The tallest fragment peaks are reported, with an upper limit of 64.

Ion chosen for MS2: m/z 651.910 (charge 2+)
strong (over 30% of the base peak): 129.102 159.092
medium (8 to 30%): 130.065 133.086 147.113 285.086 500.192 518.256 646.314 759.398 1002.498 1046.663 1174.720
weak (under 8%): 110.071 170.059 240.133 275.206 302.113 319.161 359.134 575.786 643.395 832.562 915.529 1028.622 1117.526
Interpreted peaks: 147.113 = y1, 275.206 = y2, 832.562 = y7, 1046.663 = y9, 1174.720 = y10, 915.529 = b8, 1028.622 = b9, 129.102 = y1-H2O, 240.133 = b2-NH3, 643.395 = parent-NH3++
Top candidate: KQDVIFALLKK
Est. probability: 0.99
Other possibilities: none close
PTMs: none
Cleavages seen: 6 of 10
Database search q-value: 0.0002
Protein match: Transcription termination factor Rho (rho, Q88CG7)
Position in protein: 31-41
Organism: Pseudomonas putida
Precursor neutral mass: 1301.805 Da
Residues the ladder does not order: D3-V4, I5-L8
Probably co-isolated: WDGWLQAQGDK/2 at m/z 652.31, with 302.113 = b2, 319.161 = y3, 359.134 = b3, 518.256 = y5, 646.314 = y6, 759.398 = y7, 1002.498 = y9, 1117.526 = y10

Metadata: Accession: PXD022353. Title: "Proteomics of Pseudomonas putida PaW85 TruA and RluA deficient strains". Taxon: Pseudomonas putida KT2440. Digestion of the proteins employed trypsin. MS/MS acquired on LTQ Orbitrap XL.